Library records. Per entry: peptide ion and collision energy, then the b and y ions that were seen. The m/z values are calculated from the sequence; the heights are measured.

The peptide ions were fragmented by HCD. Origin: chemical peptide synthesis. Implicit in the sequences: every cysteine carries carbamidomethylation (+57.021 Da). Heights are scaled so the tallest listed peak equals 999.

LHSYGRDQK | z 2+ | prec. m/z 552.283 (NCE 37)
147.113 186 y1
251.150 670 b2
275.171 31 y2
338.182 73 b3
495.741 257 y8++
546.299 32 y4
603.321 35 y5
766.384 257 y6
829.395 61 b7
853.416 999 y7

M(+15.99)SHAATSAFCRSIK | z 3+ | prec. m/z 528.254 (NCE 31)
147.113 697 y1
308.131 64 b6++
332.184 999 y5++
372.134 90 b3
405.718 316 y6++
441.237 71 y7++
484.753 72 y8++
535.277 285 y9++
570.795 393 y10++
606.314 987 y11++
662.282 447 b12++
663.361 465 y5
674.843 825 y12++
718.359 481 y13++
773.325 110 b8
810.429 412 y6
881.466 224 y7
968.498 258 y8
1140.583 79 y10

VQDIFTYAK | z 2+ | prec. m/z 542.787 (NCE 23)
147.113 19 y1
218.150 14 y2
228.134 396 b2
343.161 112 b3
381.213 31 y3
456.245 34 b4
482.261 56 y4
493.253 128 y8++
603.314 5 b5
629.329 170 y5
742.413 110 y6
857.440 999 y7
867.425 4 b7
985.499 133 y8

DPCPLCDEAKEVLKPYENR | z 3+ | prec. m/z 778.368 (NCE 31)
175.119 44 y1
213.087 115 b2
289.162 112 y2
339.664 36 y5++
373.118 371 b3
403.711 31 y6++
418.204 9 y3
460.253 13 y7++
470.170 30 b4
509.788 24 y8++
574.309 21 y9++
581.268 28 y4
583.254 23 b5
638.356 20 y10++
658.268 35 b11++
673.875 32 y11++
678.321 737 y5
738.396 39 y12++
743.285 12 b6
795.910 66 y13++
806.416 187 y6
875.925 230 y14++
876.918 73 b15++
919.500 169 y7
932.467 100 y15++
980.993 999 y16++
987.355 8 b8
1018.568 78 y8
1058.392 19 b9
1061.009 136 y17++
1147.611 101 y9
1275.706 45 y10
1346.743 30 y11
1414.598 17 b12
1475.785 12 y12
1527.682 8 b13
1590.812 15 y13
1750.843 8 y14

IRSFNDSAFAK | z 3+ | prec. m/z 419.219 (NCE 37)
147.113 749 y1
183.113 46 y3++
218.150 999 y2
270.192 290 b2
309.672 16 b5++
357.224 329 b3
365.218 698 y3
436.255 434 y4
504.293 510 b4
523.287 275 y5
618.336 425 b5
638.314 135 y6
733.363 350 b6
752.357 18 y7
820.395 38 b7

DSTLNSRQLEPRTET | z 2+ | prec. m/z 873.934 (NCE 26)
603.310 654 y5
699.360 65 b12++
732.352 19 y6
749.884 22 b13++
772.905 17 y13++
774.374 22 b7
814.405 235 b14++
816.421 999 y14++
845.436 35 y7
973.495 22 y8
1015.517 18 b9
1144.559 404 b10

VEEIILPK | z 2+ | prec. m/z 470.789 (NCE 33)
147.113 225 y1
229.118 565 b2
244.166 999 y2
357.250 350 y3
358.161 145 b3
471.245 144 b4
583.418 124 y5
584.329 32 b5
712.460 477 y6
841.503 292 y7

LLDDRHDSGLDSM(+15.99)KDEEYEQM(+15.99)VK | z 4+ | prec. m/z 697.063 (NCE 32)
147.113 462 y1
227.175 536 b2
246.181 247 y2
342.202 113 b3
375.698 162 b6++
393.217 225 y3
407.194 60 y6++
433.212 467 b7++
476.728 382 b8++
505.239 664 b9++
521.275 348 y4
561.781 245 b10++
572.262 244 b15+++
613.330 104 b5
615.276 188 b16+++
619.294 668 b11++
650.318 505 y5
658.290 240 b17+++
662.810 218 b12++
712.644 68 b18+++
736.328 229 b13++
750.389 213 b6
755.659 178 b19+++
774.831 240 y12++
777.007 116 y19+++
813.381 705 y6
815.350 361 y20+++
847.357 61 b21+++
853.692 999 y21+++
857.889 86 b15++
865.416 185 b7
891.387 720 y22+++
922.410 127 b16++
942.424 308 y7
952.448 83 b8
960.914 120 y16++
986.931 156 b17++
1009.470 201 b9
1018.427 79 y17++
1071.466 360 y8
1132.984 81 b19++
1186.493 436 y9
1314.588 131 y10

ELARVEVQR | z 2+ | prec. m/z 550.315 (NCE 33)
175.119 999 y1
243.134 303 b2
303.178 126 y2
402.246 451 y3
429.251 176 y7++
470.272 153 b4
485.793 988 y8++
531.289 499 y4
569.341 139 b5
630.357 765 y5
698.383 663 b6
797.452 490 b7
925.510 605 b8

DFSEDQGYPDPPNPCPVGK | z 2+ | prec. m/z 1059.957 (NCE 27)
147.113 8 y1
204.134 87 y2
263.103 31 b2
303.203 12 y3
350.135 25 b3
400.255 138 y4
479.177 35 b4
483.247 20 y9++
560.286 15 y5
589.287 10 y11++
594.204 50 b5
657.339 209 y6
670.819 7 y12++
722.263 43 b6
763.359 12 y14++
771.382 23 y7
779.284 135 b7
868.435 39 y8
942.348 223 b8
965.487 999 y9
1080.514 42 y10
1154.427 24 b10
1177.567 721 y11
1340.630 54 y12
1397.652 110 y13
1462.576 13 b13
1525.710 11 y14
1640.737 14 y15
1719.659 8 b15

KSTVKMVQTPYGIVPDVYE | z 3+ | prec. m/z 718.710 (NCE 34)
148.060 491 y1
216.134 22 b2
311.124 999 y2
317.182 29 b3
410.192 21 y3
416.250 120 b4
544.345 59 b5
550.810 34 b10++
622.272 195 y5
632.342 72 b11++
660.853 370 b12++
675.386 46 b6
717.395 437 b13++
766.929 188 b14++
774.454 92 b7
872.969 63 b16++
902.513 76 b8
1003.560 202 b9
1320.698 49 b12
1433.782 40 b13
1532.850 40 b14

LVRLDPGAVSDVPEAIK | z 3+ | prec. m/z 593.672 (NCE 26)
147.113 30 y1
213.160 3 b2
260.197 12 y2
279.168 22 y5++
328.703 21 y6++
331.234 27 y3
347.716 6 b6++
376.227 58 b7++
411.745 474 b8++
429.732 39 y8++
460.277 6 y4
461.279 250 b9++
479.266 52 y9++
504.795 114 b10++
557.329 456 y5
562.309 77 b11++
591.822 37 y12++
597.372 150 b5
611.843 26 b12++
656.398 185 y6
751.446 160 b7
760.409 16 b15++
771.425 348 y7
783.928 7 y15++
822.483 999 b8
858.457 916 y8
921.552 167 b9
957.525 116 y9
1028.562 8 y10
1085.584 5 y11
1123.611 67 b11
1222.679 14 b12

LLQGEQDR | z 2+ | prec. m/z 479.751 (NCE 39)
175.119 999 y1
227.175 74 b2
418.204 86 y3
604.269 433 y5
732.327 430 y6
845.411 107 y7

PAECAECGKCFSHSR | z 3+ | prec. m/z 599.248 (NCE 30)
169.097 424 b2
175.119 51 y1
298.140 148 b3
397.174 63 y6++
486.242 129 y4
569.748 214 y9++
633.310 164 y5
634.269 37 y10++
669.788 270 y11++
749.803 471 y12++
793.341 284 y6
814.324 865 y13++
849.843 999 y14++
978.457 112 y8
1138.488 43 y9